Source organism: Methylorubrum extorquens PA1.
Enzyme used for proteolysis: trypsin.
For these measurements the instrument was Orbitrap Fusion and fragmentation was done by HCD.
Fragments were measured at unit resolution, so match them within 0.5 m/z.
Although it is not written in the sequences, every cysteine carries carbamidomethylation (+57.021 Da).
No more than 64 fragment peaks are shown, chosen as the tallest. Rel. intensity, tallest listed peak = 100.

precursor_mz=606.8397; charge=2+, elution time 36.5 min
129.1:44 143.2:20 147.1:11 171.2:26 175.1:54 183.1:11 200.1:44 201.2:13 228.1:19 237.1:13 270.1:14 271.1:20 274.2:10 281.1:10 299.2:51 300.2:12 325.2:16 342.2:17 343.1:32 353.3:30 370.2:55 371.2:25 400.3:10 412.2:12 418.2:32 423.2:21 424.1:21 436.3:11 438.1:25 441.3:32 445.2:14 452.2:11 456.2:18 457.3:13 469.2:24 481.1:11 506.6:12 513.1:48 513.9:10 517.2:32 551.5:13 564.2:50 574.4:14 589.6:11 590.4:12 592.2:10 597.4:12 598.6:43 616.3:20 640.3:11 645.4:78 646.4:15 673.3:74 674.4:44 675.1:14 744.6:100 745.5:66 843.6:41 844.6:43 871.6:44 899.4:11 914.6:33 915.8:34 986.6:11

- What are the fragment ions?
  m/z 175.1: y1 +R
m/z 418.2: y4 +GAD
m/z 517.2: y5 +V
m/z 616.3: y6 +V
m/z 673.3: y7 +G
m/z 744.6: y8 +A
m/z 843.6: y9 +V
m/z 914.6: y10 +A
m/z 171.2: b2 +VA
m/z 299.2: b3 +Q
m/z 370.2: b4 +A
m/z 469.2: b5 +V
m/z 597.4: b7 +AG
m/z 400.3: y4-18
m/z 281.1: b3-18
m/z 353.3: b4-17
m/z 452.2: b5-17
m/z 143.2: a2
m/z 271.1: a3
m/z 342.2: a4

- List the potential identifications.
  1. VAQAVAGVVGADR, 0.99

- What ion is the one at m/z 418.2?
  The peak at m/z 418.2 belongs to y4, i.e. the last 4 residues (GADR), charge 1+.

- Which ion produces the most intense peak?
  The identity of the m/z 744.6 peak is y8: the last 8 residues (AGVVGADR), charge 1+.

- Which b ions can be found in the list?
  b2, b3, b4, b5 and b7.